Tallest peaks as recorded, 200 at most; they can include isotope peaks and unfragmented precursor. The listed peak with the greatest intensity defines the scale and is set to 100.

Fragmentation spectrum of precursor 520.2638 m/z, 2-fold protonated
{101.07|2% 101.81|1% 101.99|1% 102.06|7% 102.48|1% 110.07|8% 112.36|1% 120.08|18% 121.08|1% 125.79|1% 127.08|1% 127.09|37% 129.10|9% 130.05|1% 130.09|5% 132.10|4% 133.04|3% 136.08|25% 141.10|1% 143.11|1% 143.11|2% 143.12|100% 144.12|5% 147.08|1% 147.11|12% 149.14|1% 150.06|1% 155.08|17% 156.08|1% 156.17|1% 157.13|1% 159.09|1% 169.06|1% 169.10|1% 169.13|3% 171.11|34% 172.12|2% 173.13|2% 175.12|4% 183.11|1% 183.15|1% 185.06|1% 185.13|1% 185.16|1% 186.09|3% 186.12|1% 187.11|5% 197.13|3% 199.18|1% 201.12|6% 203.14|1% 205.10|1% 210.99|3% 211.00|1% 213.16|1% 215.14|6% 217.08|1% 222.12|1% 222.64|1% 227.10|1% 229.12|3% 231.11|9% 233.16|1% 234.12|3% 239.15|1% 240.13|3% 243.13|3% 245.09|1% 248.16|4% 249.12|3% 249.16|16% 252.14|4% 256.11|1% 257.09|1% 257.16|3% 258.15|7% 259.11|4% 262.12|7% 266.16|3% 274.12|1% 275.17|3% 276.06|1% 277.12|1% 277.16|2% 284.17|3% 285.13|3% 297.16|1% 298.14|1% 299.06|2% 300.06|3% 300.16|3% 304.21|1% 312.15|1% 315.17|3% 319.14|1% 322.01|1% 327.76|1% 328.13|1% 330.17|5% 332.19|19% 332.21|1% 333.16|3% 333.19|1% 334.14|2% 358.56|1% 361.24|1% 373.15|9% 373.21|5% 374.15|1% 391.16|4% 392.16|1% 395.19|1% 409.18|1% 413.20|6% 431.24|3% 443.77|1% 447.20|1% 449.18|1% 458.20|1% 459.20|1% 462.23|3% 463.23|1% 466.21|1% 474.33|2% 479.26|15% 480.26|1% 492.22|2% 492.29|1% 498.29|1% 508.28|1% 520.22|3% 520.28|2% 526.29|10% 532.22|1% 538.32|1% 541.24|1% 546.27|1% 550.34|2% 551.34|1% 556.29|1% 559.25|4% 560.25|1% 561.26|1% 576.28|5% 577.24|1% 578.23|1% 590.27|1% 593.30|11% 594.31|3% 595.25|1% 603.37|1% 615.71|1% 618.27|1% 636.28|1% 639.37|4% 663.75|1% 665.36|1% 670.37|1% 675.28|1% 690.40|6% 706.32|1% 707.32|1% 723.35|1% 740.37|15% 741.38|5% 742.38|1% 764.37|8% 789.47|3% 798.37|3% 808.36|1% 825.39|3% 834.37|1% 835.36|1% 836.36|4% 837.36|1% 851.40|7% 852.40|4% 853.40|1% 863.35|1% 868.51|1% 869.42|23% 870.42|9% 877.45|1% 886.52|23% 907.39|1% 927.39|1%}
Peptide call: AVEFNFGQK, 0.99
PTMs: none
Theoretical neutral mass: 1038.5134 Da
Precursor mass error: -0.4 ppm
Intensity explained: 53%
Cleavages seen: 7 of 8
From protein: Heterogeneous nuclear ribonucleoprotein U (HNRNPU, Q00839)
Neutral mass: 1038.513 Da
Fragment ions:
  147.11 y1 +K
  275.17 y2 +Q
  332.19 y3 +G
  479.26 y4 +F
  240.13 y4(2+)
  593.30 y5 +N
  297.16 y5(2+)
  740.37 y6 +F
  869.42 y7 +E
  171.11 b2 +AV
  300.16 b3 +E
  129.10 y1-18
  130.09 y1-17
  257.16 y2-18
  258.15 y2-17
  315.17 y3-17
  462.23 y4-17
  576.28 y5-17
  723.35 y6-17
  851.40 y7-18
  143.12 a2
  186.09 int. GQ
  201.12 int. VE-28
  205.10 int. FG
  229.12 int. VE
  234.12 int. FN-28
  249.12 int. EF-28
  259.11 int. EF-18
  262.12 int. FN
  277.12 int. EF
  319.14 int. NFG
  333.16 int. FGQ
  373.15 int. EFN-18
  391.16 int. EFN
  409.18 int. FNF
  447.20 int. NFGQ
  466.21 int. FNFG
  101.07 imm Q
  102.06 imm E
  120.08 imm F
  121.08 imm F M+1
  144.12 a2 M+1
  172.12 b2 M+1
  333.19 y3 M+1
  374.15 int. EFN-18 M+1
  392.16 int. EFN M+1
  480.26 y4 M+1
  594.31 y5 M+1
  741.38 y6 M+1
  742.38 y6 M+2
  870.42 y7 M+1

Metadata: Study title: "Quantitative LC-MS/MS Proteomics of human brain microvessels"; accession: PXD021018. Sampled organism(s): Homo sapiens. Recorded for this sample: material: brain microvessels; extract: tryptic peptides (FASP). The enzyme used for digestion was trypsin. Recorded with HCD fragmentation (instrument: Q Exactive HF).